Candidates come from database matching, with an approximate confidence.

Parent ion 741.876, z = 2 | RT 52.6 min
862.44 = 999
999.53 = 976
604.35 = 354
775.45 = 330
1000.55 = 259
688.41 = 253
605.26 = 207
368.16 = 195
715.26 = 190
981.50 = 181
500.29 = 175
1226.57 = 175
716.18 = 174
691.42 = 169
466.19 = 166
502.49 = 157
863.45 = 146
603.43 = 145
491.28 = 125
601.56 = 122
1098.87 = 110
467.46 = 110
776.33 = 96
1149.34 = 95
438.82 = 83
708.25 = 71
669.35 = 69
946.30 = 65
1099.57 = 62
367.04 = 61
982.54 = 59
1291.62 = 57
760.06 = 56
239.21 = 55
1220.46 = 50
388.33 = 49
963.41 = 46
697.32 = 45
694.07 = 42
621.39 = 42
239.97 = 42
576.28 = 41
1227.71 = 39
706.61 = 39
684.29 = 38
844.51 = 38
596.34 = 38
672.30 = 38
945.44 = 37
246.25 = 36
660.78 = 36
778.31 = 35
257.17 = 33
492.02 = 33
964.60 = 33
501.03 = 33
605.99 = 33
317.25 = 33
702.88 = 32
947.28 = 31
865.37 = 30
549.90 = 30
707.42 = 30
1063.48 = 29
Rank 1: QQQVHSSSVNAAAR
Probability: 99%
Modifications: none
Molecular formula: C59H99N23O22
Cleavages seen: 10 of 13
Protein match: Acrosomal protein KIAA1210 (KIAA1210, Q9ULL0)
Position in protein: 1372-1385
Taxon: Homo sapiens
Measured neutral mass: 1481.737 Da
Order not shown by the fragments: N10-A11, A13-R14
Fragment ions: {"246.25": "y2", "317.25": "y3", "502.49": "y5", "601.56": "y6", "688.41": "y7", "775.45": "y8", "862.44": "y9", "999.53": "y10", "500.29": "y10²⁺", "549.90": "y11²⁺", "1226.57": "y12", "257.17": "b2", "621.39": "b5", "708.25": "b6", "981.50": "b9", "844.51": "y9-H2O", "239.21": "b2-H2O", "368.16": "b3-NH3", "466.19": "b4-H2O", "603.43": "b5-H2O", "604.35": "b5-NH3", "691.42": "b6-NH3", "778.31": "b7-NH3", "865.37": "b8-NH3", "963.41": "b9-H2O", "1291.62": "b13-NH3", "491.28": "b9²⁺ or y10-H2O²⁺", "776.33": "y8 13C", "863.45": "y9 13C", "1000.55": "y10 13C", "1227.71": "y12 13C"}

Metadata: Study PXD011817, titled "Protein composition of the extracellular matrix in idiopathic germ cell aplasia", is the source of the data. The sample was taken from Homo sapiens. Sample conditions: material: testis decellularized extracellular matrix; clinical group: idiopathic non-obstructive azoospermia; extract: urea/thiourea/CHAPS/Zwittergent solubilized ECM proteins, tryptic FASP digest. Digestion was done with trypsin. The instrument used was LTQ Orbitrap. The fragment scans are low resolution (about ±0.5 m/z).